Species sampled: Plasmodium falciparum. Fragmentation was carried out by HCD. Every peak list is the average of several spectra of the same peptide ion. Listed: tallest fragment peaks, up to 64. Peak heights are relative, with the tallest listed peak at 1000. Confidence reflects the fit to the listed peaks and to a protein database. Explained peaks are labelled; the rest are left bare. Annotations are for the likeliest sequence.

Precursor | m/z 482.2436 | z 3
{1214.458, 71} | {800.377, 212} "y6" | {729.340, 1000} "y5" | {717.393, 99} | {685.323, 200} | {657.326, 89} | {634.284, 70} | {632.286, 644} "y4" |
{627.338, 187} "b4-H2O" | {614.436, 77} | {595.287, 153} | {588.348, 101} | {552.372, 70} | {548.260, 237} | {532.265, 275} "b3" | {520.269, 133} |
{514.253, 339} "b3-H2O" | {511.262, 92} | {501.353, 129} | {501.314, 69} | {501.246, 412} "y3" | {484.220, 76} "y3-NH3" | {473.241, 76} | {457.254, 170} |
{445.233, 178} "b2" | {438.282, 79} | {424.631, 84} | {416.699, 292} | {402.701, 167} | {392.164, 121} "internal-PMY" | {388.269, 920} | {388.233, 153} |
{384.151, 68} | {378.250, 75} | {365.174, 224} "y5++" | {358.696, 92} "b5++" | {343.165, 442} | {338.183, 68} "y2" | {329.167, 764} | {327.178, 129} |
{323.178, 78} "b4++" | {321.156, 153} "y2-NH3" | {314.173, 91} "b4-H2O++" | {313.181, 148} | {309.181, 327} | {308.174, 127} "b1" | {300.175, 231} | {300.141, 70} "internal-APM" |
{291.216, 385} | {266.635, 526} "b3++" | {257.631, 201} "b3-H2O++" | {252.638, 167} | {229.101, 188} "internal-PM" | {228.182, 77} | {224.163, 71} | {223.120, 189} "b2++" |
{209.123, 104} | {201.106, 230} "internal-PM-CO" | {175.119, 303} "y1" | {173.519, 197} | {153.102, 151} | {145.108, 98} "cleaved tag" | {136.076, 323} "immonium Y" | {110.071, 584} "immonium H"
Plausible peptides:
1. (itraq4)-YHSLAPMYYR (99%)
Calculated monoisotopic mass: 1443.7091 Da